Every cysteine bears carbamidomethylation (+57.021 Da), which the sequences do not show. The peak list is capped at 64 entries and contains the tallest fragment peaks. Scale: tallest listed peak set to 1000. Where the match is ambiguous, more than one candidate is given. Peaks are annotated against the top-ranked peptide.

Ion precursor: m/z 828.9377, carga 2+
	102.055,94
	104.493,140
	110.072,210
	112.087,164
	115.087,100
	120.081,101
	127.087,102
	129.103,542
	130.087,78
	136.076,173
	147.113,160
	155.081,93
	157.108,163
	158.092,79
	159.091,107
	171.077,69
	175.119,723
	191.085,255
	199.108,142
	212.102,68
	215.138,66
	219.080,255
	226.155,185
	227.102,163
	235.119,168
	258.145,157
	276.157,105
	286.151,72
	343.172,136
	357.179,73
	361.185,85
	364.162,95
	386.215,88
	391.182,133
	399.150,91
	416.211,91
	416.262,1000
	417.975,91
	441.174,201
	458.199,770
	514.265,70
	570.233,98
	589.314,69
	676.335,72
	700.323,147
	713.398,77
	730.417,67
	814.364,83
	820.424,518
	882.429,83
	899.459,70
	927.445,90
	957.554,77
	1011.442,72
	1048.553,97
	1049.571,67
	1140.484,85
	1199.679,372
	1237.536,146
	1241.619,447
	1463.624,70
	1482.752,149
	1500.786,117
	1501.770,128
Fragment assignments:
175.119  y(1)
416.262  y(3)
730.417  y(6)
957.554  y(8)
1199.679  y(10)
1500.786  y(13)
343.172  b(3)
458.199  b(4)
700.323  b(6)
814.364  b(7)
927.445  b(8)
1241.619  b(11)
1482.752  b(13)
157.108  y(1)-H2O
158.092  y(1)-NH3
286.151  y(2)-NH3
514.265  y(4)-NH3
713.398  y(6)-NH3
441.174  b(4)-NH3
899.459  a(8)
820.424  prec-NH3^2
357.179  int. IEN
102.055  imm(E)
112.087  imm(R-NH3)
ID: RGEDIENLKADLQR
Confidence in the match: almost certain, 99%
Modified residues: none | Chemical formula: C68H117N23O25 | Error: +1.1 ppm | Intensity explained: 53% | From protein: Small ribosomal subunit protein uS3 (rpsC, Q7WRB9) | Measured neutral mass: 1655.861 Da | Order taken from the database: G2-E3, I5-E6, K9-D11, L12-Q13
Likely co-fragmented peptide: M(ox)ASEPKPHEPEPEGDYWVDEK (3+), giving y(1) 147.113, b(2) 219.080, y(2) 276.157, y(3) 391.182, y(8) 1011.442, y(9) 1140.484, y(10) 1237.536, y(12) 1463.624

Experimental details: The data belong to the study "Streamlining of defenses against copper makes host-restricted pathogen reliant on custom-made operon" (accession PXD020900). The sample was sourced from Bordetella bronchiseptica. Conditions of this sample: material: cells; medium: Stainer-Scholte medium. Digest: trypsin. Instrument of acquisition: Q Exactive.